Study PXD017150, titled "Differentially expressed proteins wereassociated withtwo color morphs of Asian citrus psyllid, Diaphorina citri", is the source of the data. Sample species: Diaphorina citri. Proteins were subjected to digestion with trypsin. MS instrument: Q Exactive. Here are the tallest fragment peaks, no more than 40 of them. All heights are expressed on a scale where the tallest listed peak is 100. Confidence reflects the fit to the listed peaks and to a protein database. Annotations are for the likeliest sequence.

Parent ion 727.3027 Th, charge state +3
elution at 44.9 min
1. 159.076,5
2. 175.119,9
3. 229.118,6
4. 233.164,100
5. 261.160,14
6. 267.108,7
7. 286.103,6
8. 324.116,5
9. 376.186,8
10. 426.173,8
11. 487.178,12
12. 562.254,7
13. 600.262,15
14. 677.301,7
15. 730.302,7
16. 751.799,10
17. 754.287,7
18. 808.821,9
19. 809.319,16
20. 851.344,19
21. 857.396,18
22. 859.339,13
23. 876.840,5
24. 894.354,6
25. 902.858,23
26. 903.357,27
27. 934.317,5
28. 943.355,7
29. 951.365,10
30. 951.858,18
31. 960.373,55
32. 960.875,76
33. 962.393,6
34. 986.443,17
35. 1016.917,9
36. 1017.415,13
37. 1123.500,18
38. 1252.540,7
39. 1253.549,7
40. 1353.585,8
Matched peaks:
175.119: y1
324.116: y2
487.178: y3
600.262: y4
857.396: y6
986.443: y7
1123.500: y8
562.254: y8^2+
1252.540: y9
1353.585: y10
677.301: y10^2+
751.799: y11^2+
808.821: y12^2+
859.339: y13^2+
902.858: y14^2+
960.373: y15^2+
1016.917: y16^2+
261.160: b2
376.186: b3
951.365: y15-18^2+
951.858: y15-17^2+
233.164: a2
229.118: int LD
267.108: int EH
809.319: y12^2+ 13C
903.357: y14^2+ 13C
960.875: y15^2+ 13C
1017.415: y16^2+ 13C
1253.549: y9 13C
Assignment: FLDSTNC[+45.9877]TEHEKELYC[+45.9877]R 99%
Mods: methylthio (MMTS) blocking on C7 and methylthio (MMTS) blocking on C16
Theoretical neutral mass: 2178.8843 Da
Mass error: +0.9 ppm
Order taken from the database: K12-E13